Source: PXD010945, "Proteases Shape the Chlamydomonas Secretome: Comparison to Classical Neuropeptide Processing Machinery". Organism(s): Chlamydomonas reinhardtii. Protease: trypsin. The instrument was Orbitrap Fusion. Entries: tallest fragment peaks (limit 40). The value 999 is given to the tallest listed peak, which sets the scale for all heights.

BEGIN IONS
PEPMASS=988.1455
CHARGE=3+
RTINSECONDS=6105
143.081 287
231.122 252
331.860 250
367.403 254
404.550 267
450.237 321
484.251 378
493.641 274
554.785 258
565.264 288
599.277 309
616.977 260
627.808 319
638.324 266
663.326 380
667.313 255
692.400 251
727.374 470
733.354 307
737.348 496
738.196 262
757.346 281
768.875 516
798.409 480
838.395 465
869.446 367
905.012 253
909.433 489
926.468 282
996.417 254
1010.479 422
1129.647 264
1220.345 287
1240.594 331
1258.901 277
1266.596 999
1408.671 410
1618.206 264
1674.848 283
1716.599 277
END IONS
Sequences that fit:
* AAAAQATAAAAGAQEAASAAAGQATATATDAMTK: fairly confident, 90%
Mods: none | Molecular formula: C119H200N38O48S | Calculated monoisotopic mass: 2961.4098 Da | Error: +1.6 ppm | Share of listed intensity explained: 47% | Backbone bonds with an ion: 14 of 33 | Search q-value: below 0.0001 | Source protein: ADP-ribosylglycohydrolase (CHLRE_11g477950v5, A0A2K3D8I0) | Position in protein: 756-789 | Organism: Chlamydomonas reinhardtii | Observed mass: 2961.415 Da
Marked peaks:
mz,ion
1266.596,y13
737.348,y7
909.433,y9
798.409,b10
727.374,b9
838.395,y8
1010.479,y10
1408.671,y15
484.251,b6
869.446,b11
450.237,y4
565.264,y5
143.081,b2
926.468,b12
638.324,b8-H2O